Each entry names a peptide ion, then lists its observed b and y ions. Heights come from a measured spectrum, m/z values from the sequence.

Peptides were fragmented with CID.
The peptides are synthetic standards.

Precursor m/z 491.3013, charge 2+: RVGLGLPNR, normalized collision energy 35
175.119:7% (y1)
242.156:1% (b5²⁺)
250.153:1% (y4²⁺)
256.177:1% (b2)
289.162:1% (y2)
298.698:1% (b6²⁺)
313.198:1% (b3)
335.206:1% (y6²⁺)
347.224:1% (b7²⁺)
386.215:5% (y3)
404.245:1% (b8²⁺)
413.251:1% (y8²⁺)
426.282:3% (b4)
483.304:100% (b5)
499.299:1% (y4)
556.320:5% (y5)
596.388:31% (b6)
669.404:2% (y6)
693.441:1% (b7)
726.426:12% (y7)
807.484:14% (b8)
825.494:15% (y8)

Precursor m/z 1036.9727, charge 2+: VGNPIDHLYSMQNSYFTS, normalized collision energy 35
354.166:5% (y3)
368.193:1% (b4)
481.277:4% (b5)
505.259:1% (b9²⁺)
517.229:4% (y4)
596.304:10% (b6)
604.261:3% (y5)
614.295:1% (b11²⁺)
678.324:2% (b12²⁺)
718.304:14% (y6)
733.363:7% (b7)
735.346:5% (b13²⁺)
739.324:4% (y12²⁺)
778.862:7% (b14²⁺)
796.838:4% (y13²⁺)
846.363:92% (y7)
846.447:92% (b8)
853.380:4% (y14²⁺)
933.928:100% (b16²⁺)
977.403:19% (y8)
987.439:4% (y17²⁺)
1009.510:95% (b9)
1064.435:29% (y9)
1096.542:28% (b10)
1227.499:86% (y10)
1227.583:86% (b11)
1340.583:4% (y11)
1355.641:54% (b12)
1469.684:26% (b13)
1477.642:11% (y12)
1556.716:23% (b14)
1592.669:6% (y13)
1719.780:33% (b15)
1802.805:3% (y15)

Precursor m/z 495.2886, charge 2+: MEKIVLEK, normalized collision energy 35
147.113:4% (y1)
261.090:23% (b2)
276.155:8% (y2)
301.173:1% (b5²⁺)
301.200:1% (y5²⁺)
357.715:1% (b6²⁺)
365.247:21% (y6²⁺)
389.185:24% (b3)
389.239:24% (y3)
422.236:1% (b7²⁺)
429.768:10% (y7²⁺)
488.308:33% (y4)
502.269:12% (b4)
601.338:76% (b5)
601.392:76% (y5)
714.422:14% (b6)
729.487:100% (y6)
843.464:22% (b7)
858.529:29% (y7)

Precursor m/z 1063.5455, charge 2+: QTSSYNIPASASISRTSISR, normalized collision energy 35
317.146:1% (b3)
375.235:9% (y3)
404.178:6% (b4)
462.267:26% (y4)
539.304:6% (y10²⁺)
563.315:40% (y5)
567.241:10% (b5)
582.820:4% (y11²⁺)
618.339:9% (y12²⁺)
666.865:100% (y13²⁺)
681.284:15% (b6)
719.416:16% (y6)
723.407:75% (y14²⁺)
780.429:94% (y15²⁺)
782.392:17% (b15²⁺)
794.368:24% (b7)
806.448:19% (y7)
891.421:13% (b8)
905.476:29% (y17²⁺)
919.532:20% (y8)
948.992:81% (y18²⁺)
962.458:6% (b9)
976.490:59% (b19²⁺)
999.516:96% (y19²⁺)
1006.564:41% (y9)
1049.490:88% (b10)
1077.601:11% (y10)
1120.527:17% (b11)
1164.633:10% (y11)
1207.559:9% (b12)
1235.670:20% (y12)
1320.643:3% (b13)
1332.723:95% (y13)
1407.675:5% (b14)
1445.807:13% (y14)
1559.850:25% (y15)
1563.776:28% (b15)
1664.824:21% (b16)
1722.913:9% (y16)
1751.856:5% (b17)
1864.940:3% (b18)
1951.972:37% (b19)

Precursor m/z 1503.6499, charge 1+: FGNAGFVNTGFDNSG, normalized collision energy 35
539.210:2% (y5)
594.267:2% (b6)
596.231:7% (y6)
693.336:15% (b7)
697.279:19% (y7)
807.378:31% (b8)
811.322:93% (y8)
908.426:39% (b9)
910.390:55% (y9)
965.448:15% (b10)
1057.458:10% (y10)
1112.516:39% (b11)
1114.480:50% (y11)
1185.517:42% (y12)
1227.543:100% (b12)
1299.560:37% (y13)
1341.586:61% (b13)
1356.582:5% (y14)
1428.618:64% (b14)

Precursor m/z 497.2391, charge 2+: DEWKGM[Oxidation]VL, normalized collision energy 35
231.170:14% (y2)
245.077:40% (b2)
280.129:1% (b4²⁺)
282.165:1% (y5²⁺)
308.640:1% (b5²⁺)
375.204:3% (y6²⁺)
378.206:2% (y3)
382.158:10% (b6²⁺)
431.156:22% (b3)
431.692:100% (b7²⁺)
435.227:8% (y4)
439.726:4% (y7²⁺)
559.251:4% (b4)
563.322:15% (y5)
616.273:2% (b5)
749.401:96% (y6)
763.308:35% (b6)
862.376:62% (b7)

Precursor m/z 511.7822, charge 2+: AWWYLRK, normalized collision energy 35
147.113:1% (y1)
258.124:28% (b2)
290.184:1% (y4²⁺)
303.214:4% (y2)
383.224:26% (y5²⁺)
416.298:9% (y3)
438.729:3% (b6²⁺)
444.203:6% (b3)
476.264:14% (y6²⁺)
579.361:38% (y4)
607.266:1% (b4)
720.350:1% (b5)
765.441:100% (y5)
876.452:9% (b6)
951.520:1% (y6)

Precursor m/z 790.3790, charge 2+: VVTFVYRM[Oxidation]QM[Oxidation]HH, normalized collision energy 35
293.136:4% (y2)
300.192:4% (b3)
433.250:1% (b7²⁺)
436.187:1% (y6²⁺)
440.171:4% (y3)
447.260:9% (b4)
517.718:3% (y7²⁺)
546.329:8% (b5)
567.253:4% (y8²⁺)
568.230:4% (y4)
640.787:6% (y9²⁺)
644.315:7% (b10²⁺)
691.311:30% (y10²⁺)
709.392:2% (b6)
712.844:100% (b11²⁺)
715.265:9% (y5)
740.845:11% (y11²⁺)
865.493:14% (b7)
871.366:10% (y6)
1012.528:7% (b8)
1034.429:18% (y7)
1133.498:5% (y8)
1140.587:18% (b9)
1280.566:1% (y9)
1287.622:33% (b10)
1381.614:2% (y10)
1424.681:73% (b11)